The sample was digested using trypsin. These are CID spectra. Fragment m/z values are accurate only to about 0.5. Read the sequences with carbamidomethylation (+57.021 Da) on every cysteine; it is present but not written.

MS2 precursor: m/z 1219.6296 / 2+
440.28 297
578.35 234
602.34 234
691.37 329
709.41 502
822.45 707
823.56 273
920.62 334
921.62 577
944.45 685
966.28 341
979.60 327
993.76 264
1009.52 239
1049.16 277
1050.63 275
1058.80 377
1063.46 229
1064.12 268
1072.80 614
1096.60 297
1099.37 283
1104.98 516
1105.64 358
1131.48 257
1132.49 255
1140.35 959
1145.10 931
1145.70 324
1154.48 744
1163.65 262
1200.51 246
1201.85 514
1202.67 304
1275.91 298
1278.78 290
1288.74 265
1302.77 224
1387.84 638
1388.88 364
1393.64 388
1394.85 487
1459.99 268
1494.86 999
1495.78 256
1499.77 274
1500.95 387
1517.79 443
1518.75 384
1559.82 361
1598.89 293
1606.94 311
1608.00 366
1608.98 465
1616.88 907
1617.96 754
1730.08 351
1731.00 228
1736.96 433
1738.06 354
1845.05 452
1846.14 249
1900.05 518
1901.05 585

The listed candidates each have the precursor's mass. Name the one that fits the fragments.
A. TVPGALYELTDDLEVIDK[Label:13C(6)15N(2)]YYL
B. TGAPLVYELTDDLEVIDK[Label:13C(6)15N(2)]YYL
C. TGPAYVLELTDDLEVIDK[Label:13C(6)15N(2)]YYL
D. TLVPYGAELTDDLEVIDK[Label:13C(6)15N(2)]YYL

The answer is TGAPLVYELTDDLEVIDK[Label:13C(6)15N(2)]YYL, option B. In terms of matched b and y ions, the counts are 20 for A, 23 for B, 20 for C and 20 for D.

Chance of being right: 99%
Peaks accounted for:
709.41  y5
822.45  y6
921.62  y7
1050.63  y8
1163.65  y9
1278.78  y10
1393.64  y11
1494.86  y12
1608.00  y13
1736.96  y14
1900.05  y15
440.28  b5
944.45  b9
1517.79  b14
1616.88  b15
1730.08  b16
1845.05  b17
1072.80  b19^2
1499.77  b14-18
1598.89  b15-18
823.56  y6 isotope
1495.78  y12 isotope
1518.75  b14 isotope
1617.96  b15 isotope
1731.00  b16 isotope
1738.06  y14 isotope
1846.14  b17 isotope
1901.05  y15 isotope